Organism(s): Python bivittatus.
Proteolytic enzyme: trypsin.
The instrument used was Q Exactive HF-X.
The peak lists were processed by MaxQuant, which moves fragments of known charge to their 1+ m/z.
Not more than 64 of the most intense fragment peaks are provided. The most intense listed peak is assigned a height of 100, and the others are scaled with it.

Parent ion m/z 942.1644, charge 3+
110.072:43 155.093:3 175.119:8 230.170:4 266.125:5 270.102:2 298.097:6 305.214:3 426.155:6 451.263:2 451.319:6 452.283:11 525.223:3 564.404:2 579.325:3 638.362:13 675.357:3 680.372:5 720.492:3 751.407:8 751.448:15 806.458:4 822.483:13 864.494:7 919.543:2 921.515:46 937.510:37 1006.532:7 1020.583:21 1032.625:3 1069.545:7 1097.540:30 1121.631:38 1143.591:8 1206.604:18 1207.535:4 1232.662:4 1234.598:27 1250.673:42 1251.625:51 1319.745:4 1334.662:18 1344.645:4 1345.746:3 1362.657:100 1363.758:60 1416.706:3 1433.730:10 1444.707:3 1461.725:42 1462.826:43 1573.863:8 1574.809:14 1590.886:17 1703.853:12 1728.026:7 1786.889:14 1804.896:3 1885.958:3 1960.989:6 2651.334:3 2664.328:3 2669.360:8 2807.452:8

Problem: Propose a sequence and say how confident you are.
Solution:
1. [+304.2071]-FWLADC[+57.0215]HQVLETVGLATQLYR - high, 99%

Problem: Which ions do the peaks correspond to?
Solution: 175.119 (y1+), 451.263 (y3+), 579.325 (y4+), 680.372 (y5+), 751.407 (y6+), 864.494 (y7+), 921.515 (y8+), 1020.583 (y9+), 1121.631 (y10+), 1250.673 (y11+), 1363.758 (y12+), 1462.826 (y13+), 1590.886 (y14+), 452.283 (b1+), 638.362 (b2+), 751.448 (b3+), 822.483 (b4+), 937.510 (b5+), 1097.540 (b6+), 1234.598 (b7+), 1362.657 (b8+), 1461.725 (b9+), 1574.809 (b10+), 1703.853 (b11+), 1804.896 (b12+), 1960.989 (b14+), 1232.662 (y11-H2O+), 1345.746 (y12-H2O+), 1573.863 (y14-NH3+), 1344.645 (b8-H2O+), 1444.707 (b9-NH3+), 1786.889 (b12-H2O+), 1885.958 (b13-H2O+), 1069.545 (a6+), 1206.604 (a7+), 1334.662 (a8+), 1433.730 (a9+), 266.125 (internal-HQ), 270.102 (internal-C[+57.0215]H-CO), 298.097 (internal-C[+57.0215]H), 426.155 (internal-C[+57.0215]HQ), 525.223 (internal-C[+57.0215]HQV), 110.072 (H immonium), 305.214 (cleaved tag)

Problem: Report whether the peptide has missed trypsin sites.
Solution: None present.

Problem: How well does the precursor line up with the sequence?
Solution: Theoretical m/z 942.1640; mass error +0.4 ppm.

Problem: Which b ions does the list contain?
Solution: b1, b2, b3, b4, b5, b6, b7, b8, b9, b10, b11, b12 and b14.